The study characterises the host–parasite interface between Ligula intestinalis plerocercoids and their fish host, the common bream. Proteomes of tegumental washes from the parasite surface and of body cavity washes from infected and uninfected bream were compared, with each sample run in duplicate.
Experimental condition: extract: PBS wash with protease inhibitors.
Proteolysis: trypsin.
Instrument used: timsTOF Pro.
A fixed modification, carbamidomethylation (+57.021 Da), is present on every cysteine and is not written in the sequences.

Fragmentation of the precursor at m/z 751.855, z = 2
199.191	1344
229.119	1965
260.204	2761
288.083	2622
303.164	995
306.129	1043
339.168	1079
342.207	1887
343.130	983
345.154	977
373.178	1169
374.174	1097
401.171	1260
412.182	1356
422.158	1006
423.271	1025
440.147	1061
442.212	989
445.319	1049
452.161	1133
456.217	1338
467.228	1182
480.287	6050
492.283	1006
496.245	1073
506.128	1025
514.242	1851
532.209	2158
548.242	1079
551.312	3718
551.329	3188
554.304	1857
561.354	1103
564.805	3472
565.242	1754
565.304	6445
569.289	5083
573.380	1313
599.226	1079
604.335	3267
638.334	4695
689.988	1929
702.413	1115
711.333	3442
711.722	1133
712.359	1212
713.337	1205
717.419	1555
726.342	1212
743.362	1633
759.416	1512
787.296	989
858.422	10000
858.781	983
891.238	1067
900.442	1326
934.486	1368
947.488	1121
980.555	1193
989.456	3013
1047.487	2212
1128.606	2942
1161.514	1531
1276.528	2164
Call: LLDDGMFCAGYLK
Confidence: 98%
Modified residues: only the fixed ones | Elemental formula: C67H103N15O20S2 | Calculated monoisotopic mass: 1501.6945 Da | Matched intensity: 28% | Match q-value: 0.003 | Termini: one end was not made by the enzyme
Fragment annotation:
199.191	1344 "?"
229.119	1965 "?"
260.204	2761 "?"
288.083	2622 "internal DDG"
303.164	995 "?"
306.129	1043 "?"
339.168	1079 "?"
342.207	1887 "b(3)+"
343.130	983 "?"
345.154	977 "?"
373.178	1169 "?"
374.174	1097 "?"
401.171	1260 "?"
412.182	1356 "?"
422.158	1006 "?"
423.271	1025 "?"
440.147	1061 "?"
442.212	989 "?"
445.319	1049 "?"
452.161	1133 "internal CAGY"
456.217	1338 "?"
467.228	1182 "?"
480.287	6050 "y(4)+"
492.283	1006 "?"
496.245	1073 "b(5)-H2O+"
506.128	1025 "?"
514.242	1851 "b(5)+"
532.209	2158 "?"
548.242	1079 "?"
551.312	3718 "y(5)+"
551.329	3188 "?"
554.304	1857 "?"
561.354	1103 "?"
564.805	3472 "?"
565.242	1754 "?"
565.304	6445 "?"
569.289	5083 "?"
573.380	1313 "?"
599.226	1079 "?"
604.335	3267 "?"
638.334	4695 "?"
689.988	1929 "?"
702.413	1115 "?"
711.333	3442 "?"
711.722	1133 "?"
712.359	1212 "?"
713.337	1205 "?"
717.419	1555 "?"
726.342	1212 "?"
743.362	1633 "?"
759.416	1512 "?"
787.296	989 "?"
858.422	10000 "y(7)+"
858.781	983 "?"
891.238	1067 "?"
900.442	1326 "?"
934.486	1368 "?"
947.488	1121 "?"
980.555	1193 "?"
989.456	3013 "y(8)+"
1047.487	2212 "?"
1128.606	2942 "?"
1161.514	1531 "y(10)+"
1276.528	2164 "y(11)+"